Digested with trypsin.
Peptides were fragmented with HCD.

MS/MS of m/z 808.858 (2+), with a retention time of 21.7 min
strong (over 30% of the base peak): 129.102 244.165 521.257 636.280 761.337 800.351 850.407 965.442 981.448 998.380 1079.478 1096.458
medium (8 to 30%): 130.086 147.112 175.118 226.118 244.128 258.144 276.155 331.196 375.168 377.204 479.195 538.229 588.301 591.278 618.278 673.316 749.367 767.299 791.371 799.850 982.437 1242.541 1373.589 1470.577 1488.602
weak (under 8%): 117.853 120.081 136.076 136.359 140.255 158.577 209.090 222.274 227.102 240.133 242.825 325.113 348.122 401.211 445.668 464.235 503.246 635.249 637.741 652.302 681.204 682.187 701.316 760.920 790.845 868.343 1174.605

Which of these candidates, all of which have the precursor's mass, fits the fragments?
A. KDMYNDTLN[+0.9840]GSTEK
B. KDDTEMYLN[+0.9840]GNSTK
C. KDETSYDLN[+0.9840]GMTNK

A. Looking at matched b and y ions, we get 21 for A, 5 for B and 5 for C.

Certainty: 99%
Peak assignments: y1-18 = 129.102, y1-17 = 130.086, immonium Y = 136.076, y1 = 147.112, b2-18 = 226.118, b2-17 = 227.102, b2 = 244.128, y2-18 = 258.144, y2 = 276.155, b3 = 375.168, y3 = 377.204, y4 = 464.235, y5-18 = 503.246, y5 = 521.257, b4 = 538.229, y6-18 = 618.278, b5-17 = 635.249, y6 = 636.280, y7 = 749.367, b6 = 767.299, precursor-18^2+ = 799.850, precursor-17^2+ = 800.351, y8 = 850.407, b7 = 868.343, y9 = 965.442, b8 = 981.448, y10 = 1079.478, b9 = 1096.458, y11 = 1242.541, y12 = 1373.589, b13 = 1470.577, y13 = 1488.602